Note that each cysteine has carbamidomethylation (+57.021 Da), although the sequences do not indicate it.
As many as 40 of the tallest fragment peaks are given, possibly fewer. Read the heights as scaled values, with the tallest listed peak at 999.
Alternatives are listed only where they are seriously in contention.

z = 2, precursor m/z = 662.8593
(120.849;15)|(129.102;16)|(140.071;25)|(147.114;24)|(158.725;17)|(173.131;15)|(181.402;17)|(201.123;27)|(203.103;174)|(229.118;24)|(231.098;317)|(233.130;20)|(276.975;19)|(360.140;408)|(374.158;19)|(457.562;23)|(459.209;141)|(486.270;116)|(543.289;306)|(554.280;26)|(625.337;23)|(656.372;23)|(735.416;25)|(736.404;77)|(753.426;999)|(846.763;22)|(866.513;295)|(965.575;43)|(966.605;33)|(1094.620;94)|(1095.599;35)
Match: TEEVLPLGPQNK
Confidence in the match: 0.99
Modified residues: none; Theoretical neutral mass: 1323.7034 Da; Cleavages seen: 8 of 11; Precursor neutral mass: 1323.704 Da; Stretches of unproven order: T1-E2, P9-N11
Peak annotations: 753.43 (y7); 360.14 (b3); 231.10 (b2); 543.29 (y5); 866.51 (y8); 203.10 (a2); 459.21 (b4); 486.27 (y4); 1094.62 (y10); 736.40 (y7-NH3); 965.58 (y9); 201.12 (int. EV-CO); 554.28 (b5-H2O); 229.12 (int. EV); 147.11 (y1); 656.37 (y6); 129.10 (y1-H2O)

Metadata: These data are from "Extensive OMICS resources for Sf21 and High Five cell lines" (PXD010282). The study covers Spodoptera frugiperda and Trichoplusia ni. Conditions of this sample: strain: High Five; material: cells; extract: tryptic peptides, high pH reversed-phase prefractionated; method: MaxQuant Andromeda peak list, HCD FTMS. Proteolysis: trypsin. The software merged each recognised isotope cluster into one peak at charge 1.